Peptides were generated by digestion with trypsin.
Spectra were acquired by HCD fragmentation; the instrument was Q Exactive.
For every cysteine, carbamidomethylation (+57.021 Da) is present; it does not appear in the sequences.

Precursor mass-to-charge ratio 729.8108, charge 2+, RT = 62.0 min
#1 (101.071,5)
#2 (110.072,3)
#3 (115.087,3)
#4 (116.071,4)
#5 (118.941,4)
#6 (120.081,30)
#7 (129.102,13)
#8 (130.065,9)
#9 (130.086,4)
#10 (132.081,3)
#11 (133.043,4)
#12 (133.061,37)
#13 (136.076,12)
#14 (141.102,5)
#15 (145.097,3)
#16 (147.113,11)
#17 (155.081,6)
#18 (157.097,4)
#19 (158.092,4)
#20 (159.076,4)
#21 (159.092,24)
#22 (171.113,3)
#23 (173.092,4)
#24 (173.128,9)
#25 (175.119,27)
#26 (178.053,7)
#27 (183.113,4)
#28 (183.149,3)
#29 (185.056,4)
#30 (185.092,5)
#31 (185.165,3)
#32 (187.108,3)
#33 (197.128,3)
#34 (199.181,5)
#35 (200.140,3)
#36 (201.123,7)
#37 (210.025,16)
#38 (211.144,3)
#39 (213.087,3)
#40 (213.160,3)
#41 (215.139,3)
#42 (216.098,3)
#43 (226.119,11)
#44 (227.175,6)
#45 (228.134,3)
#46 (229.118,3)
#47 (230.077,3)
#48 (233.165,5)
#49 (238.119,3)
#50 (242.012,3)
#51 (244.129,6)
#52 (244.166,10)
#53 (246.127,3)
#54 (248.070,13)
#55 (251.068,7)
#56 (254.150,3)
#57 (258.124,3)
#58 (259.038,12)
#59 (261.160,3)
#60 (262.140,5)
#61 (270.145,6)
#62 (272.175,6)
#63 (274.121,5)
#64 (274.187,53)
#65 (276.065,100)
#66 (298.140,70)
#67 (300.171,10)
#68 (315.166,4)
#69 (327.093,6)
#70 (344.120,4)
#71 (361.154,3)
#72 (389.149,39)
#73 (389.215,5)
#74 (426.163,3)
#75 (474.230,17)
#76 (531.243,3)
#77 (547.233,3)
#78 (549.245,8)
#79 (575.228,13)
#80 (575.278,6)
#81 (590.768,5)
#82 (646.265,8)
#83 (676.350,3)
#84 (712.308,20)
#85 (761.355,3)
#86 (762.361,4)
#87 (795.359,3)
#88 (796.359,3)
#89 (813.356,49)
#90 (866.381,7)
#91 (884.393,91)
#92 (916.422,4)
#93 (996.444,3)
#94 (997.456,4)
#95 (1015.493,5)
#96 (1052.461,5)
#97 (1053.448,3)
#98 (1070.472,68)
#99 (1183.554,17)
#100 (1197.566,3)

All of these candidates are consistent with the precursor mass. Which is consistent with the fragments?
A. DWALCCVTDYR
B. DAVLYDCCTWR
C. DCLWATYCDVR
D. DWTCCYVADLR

Candidate C. The counts of b and y ions that match are 3 for A, 1 for B, 13 for C and 1 for D.

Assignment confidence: confident
Fragment assignments:
175.119,y1
274.187,y2
389.215,y3
549.245,y4
712.308,y5
813.356,y6
884.393,y7
1070.472,y8
1183.554,y9
276.065,b2
389.149,b3
575.228,b4
646.265,b5
158.092,y1-NH3
866.381,y7-H2O
1052.461,y8-H2O
1053.448,y8-NH3
248.070,a2
361.154,a3
547.233,a4
145.097,int AT-CO
155.081,int AT-H2O
173.092,int AT
246.127,int CL-CO
258.124,int WA
272.175,int LW-CO
274.121,int CL
300.171,int LW
133.043,C(cam) immonium
136.076,Y immonium
159.092,W immonium